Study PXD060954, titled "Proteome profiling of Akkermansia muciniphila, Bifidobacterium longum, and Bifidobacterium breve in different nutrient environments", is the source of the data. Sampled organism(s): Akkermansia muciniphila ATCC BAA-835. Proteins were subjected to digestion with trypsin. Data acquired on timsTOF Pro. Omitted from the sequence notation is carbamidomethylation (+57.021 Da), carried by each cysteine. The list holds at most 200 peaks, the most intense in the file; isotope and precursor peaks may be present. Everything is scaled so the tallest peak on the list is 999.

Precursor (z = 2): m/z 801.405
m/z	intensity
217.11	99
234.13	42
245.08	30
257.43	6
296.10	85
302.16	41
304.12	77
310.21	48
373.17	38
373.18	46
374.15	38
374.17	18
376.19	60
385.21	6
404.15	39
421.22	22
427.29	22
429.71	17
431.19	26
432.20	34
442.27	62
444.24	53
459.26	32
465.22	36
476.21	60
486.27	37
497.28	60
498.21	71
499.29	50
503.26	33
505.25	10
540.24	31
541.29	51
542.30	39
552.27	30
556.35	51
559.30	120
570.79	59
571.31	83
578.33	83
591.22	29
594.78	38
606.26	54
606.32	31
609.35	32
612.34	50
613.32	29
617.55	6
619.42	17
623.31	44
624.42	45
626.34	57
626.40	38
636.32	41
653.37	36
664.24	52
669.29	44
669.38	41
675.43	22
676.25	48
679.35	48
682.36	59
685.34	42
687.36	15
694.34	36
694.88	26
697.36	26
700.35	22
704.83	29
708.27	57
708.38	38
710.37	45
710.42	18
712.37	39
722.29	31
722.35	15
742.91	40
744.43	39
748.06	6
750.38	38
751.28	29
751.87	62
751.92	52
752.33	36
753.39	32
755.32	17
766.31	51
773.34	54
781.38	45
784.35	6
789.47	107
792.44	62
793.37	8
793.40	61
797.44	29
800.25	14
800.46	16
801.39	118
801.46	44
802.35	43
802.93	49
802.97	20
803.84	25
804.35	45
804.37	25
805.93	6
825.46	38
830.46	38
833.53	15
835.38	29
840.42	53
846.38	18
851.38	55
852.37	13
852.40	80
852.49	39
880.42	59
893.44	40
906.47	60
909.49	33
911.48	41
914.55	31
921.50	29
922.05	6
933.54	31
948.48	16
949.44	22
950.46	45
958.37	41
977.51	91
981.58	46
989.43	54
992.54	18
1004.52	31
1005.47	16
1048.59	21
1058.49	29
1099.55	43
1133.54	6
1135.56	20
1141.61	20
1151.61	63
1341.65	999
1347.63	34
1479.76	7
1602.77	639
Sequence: IFPM(+15.99)WNSTIVSYK - 0.85
Mods: oxidation on M4; Elemental formula: C76H112N16O20S; Calculated mass: 1600.7960 Da; Matched intensity: 16%; From protein: Thioredoxin reductase (Amuc_1269, B2URK9); Location: 195-207
Fragment assignments: 1341.65 -> y11 | 911.48 -> y8 | 609.35 -> y5 | 797.44 -> y7 | 1141.61 -> b10-CH4SO | 710.42 -> y6 | 505.25 -> b4